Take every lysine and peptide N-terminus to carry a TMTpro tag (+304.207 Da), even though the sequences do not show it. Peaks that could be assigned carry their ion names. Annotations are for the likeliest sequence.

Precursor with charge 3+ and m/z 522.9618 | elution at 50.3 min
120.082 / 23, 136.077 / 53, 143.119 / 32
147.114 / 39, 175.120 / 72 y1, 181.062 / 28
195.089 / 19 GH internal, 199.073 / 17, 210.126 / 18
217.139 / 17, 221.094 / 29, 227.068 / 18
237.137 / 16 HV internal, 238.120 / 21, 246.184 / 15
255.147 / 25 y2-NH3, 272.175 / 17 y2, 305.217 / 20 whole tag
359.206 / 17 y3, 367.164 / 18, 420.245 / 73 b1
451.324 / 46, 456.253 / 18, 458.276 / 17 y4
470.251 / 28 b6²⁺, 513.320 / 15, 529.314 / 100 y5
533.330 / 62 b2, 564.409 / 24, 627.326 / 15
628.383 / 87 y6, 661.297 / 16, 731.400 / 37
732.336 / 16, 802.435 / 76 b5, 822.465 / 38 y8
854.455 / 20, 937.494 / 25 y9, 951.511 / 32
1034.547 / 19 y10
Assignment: DLPDGHVAVSPR, very strong, 99%
Theoretical neutral mass: 1565.8486 Da | Precursor mass error: +9.5 ppm | Intensity explained: 56% | Backbone bonds with an ion: 11 of 11

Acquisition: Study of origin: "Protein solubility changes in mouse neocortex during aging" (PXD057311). The biological material was derived from Mus musculus. Digest: trypsin. The spectra come from Orbitrap Exploris 480, and fragmentation was by HCD.